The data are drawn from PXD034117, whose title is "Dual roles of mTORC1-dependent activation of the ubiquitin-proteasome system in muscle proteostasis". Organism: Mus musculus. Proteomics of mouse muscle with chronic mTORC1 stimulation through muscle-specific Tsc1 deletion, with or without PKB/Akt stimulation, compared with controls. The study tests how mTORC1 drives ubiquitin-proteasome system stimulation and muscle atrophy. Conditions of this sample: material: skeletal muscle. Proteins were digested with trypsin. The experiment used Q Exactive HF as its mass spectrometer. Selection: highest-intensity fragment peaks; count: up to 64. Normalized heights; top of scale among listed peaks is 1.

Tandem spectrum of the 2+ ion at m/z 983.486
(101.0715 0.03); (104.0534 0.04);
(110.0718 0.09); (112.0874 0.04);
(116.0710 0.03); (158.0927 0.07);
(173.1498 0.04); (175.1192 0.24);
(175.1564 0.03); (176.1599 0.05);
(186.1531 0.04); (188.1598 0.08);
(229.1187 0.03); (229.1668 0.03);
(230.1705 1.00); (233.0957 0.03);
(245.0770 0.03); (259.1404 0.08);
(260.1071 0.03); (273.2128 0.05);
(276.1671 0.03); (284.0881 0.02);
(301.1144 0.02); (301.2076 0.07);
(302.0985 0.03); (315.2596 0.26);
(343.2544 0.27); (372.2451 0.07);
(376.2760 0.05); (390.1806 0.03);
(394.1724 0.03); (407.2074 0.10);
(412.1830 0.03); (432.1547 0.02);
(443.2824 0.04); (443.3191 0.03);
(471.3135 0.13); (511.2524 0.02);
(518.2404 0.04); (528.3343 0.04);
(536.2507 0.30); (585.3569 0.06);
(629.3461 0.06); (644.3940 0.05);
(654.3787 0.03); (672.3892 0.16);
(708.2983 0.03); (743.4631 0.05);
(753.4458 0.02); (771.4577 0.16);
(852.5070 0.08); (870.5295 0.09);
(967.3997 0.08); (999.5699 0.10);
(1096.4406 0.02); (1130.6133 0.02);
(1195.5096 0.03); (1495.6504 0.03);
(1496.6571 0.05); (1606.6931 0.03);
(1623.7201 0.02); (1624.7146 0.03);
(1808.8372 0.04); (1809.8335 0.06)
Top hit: (tmt)-IQGGSVVEMQGDEMTR - 0.99
Elemental formula: C77[13C]4H137N22[15N]O29S2
Matched intensity: 80%
Backbone bonds with an ion: 14 of 15
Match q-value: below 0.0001
From protein: Isocitrate dehydrogenase [NADP] cytoplasmic (Idh1, O88844)
Observed mass: 1964.957 Da
Stretches of unproven order: G11-D12
What each peak is:
(101.0715 0.03) Imm-Q; (104.0534 0.04) Imm-M;
(110.0718 0.09) ?; (112.0874 0.04) Imm-R-17;
(116.0710 0.03) ?; (158.0927 0.07) y1-17;
(173.1498 0.04) ?; (175.1192 0.24) y1;
(175.1564 0.03) ?; (176.1599 0.05) ?;
(186.1531 0.04) ?; (188.1598 0.08) ?;
(229.1187 0.03) int. VE; (229.1668 0.03) ?;
(230.1705 1.00) intact tag; (233.0957 0.03) int. MT;
(245.0770 0.03) int. DE; (259.1404 0.08) y2-17;
(260.1071 0.03) int. MQ; (273.2128 0.05) ?;
(276.1671 0.03) y2; (284.0881 0.02) int. GDE-18;
(301.1144 0.02) int. QGD; (301.2076 0.07) ?;
(302.0985 0.03) int. GDE; (315.2596 0.26) a1;
(343.2544 0.27) b1; (372.2451 0.07) ?;
(376.2760 0.05) ?; (390.1806 0.03) y3-17;
(394.1724 0.03) ?; (407.2074 0.10) y3;
(412.1830 0.03) ?; (432.1547 0.02) int. MQGD;
(443.2824 0.04) ?; (443.3191 0.03) a2;
(471.3135 0.13) b2; (511.2524 0.02) ?;
(518.2404 0.04) y4-18; (528.3343 0.04) b3;
(536.2507 0.30) y4; (585.3569 0.06) b4;
(629.3461 0.06) ?; (644.3940 0.05) a5;
(654.3787 0.03) b5-18; (672.3892 0.16) b5;
(708.2983 0.03) y6; (743.4631 0.05) a6;
(753.4458 0.02) b6-18; (771.4577 0.16) b6;
(852.5070 0.08) ?; (870.5295 0.09) b7;
(967.3997 0.08) y8; (999.5699 0.10) b8;
(1096.4406 0.02) y9; (1130.6133 0.02) b9;
(1195.5096 0.03) y10; (1495.6504 0.03) y14;
(1496.6571 0.05) y14 iso1; (1606.6931 0.03) y15-17;
(1623.7201 0.02) y15; (1624.7146 0.03) y15 iso1;
(1808.8372 0.04) ?; (1809.8335 0.06) ?